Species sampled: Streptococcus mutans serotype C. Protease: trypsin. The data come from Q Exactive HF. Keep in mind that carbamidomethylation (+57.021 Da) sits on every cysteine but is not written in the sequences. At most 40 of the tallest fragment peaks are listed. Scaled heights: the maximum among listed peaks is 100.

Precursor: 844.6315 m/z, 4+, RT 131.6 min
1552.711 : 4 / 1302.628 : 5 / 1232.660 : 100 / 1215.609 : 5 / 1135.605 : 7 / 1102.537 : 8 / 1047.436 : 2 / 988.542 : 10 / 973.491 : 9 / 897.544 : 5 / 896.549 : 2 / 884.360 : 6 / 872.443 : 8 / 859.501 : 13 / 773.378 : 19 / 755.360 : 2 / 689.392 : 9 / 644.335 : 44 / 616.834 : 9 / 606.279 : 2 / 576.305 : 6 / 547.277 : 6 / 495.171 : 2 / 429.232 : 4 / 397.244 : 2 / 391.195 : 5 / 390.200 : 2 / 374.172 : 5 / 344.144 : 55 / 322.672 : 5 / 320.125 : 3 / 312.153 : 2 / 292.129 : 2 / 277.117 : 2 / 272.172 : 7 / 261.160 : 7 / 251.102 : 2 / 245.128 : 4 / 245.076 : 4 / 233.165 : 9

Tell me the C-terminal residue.
R = arginine.

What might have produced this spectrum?
LFETDYDYQGSFDEISYSLETVEPGVTDR
Certainty: 99%

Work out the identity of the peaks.
233.165 a2, 261.160 b2, 292.129 internal-GSF, 322.672 y6(2+), 374.172 y3-NH3, 390.200 b3, 391.195 y3, 495.171 internal-TDYD, 547.277 y5, 606.279 b5, 644.335 y6, 755.360 y7-H2O, 773.378 y7, 872.443 y8, 884.360 b7, 973.491 y9, 1047.436 b8, 1102.537 y10, 1215.609 y11, 1302.628 y12
Another precursor seems to contribute: DIDIPFEGIISNISR (2+), giving 344.144 b3, 576.305 y5, 689.392 y6, 859.501 y8, 988.542 y9, 1135.605 y10, 1232.660 y11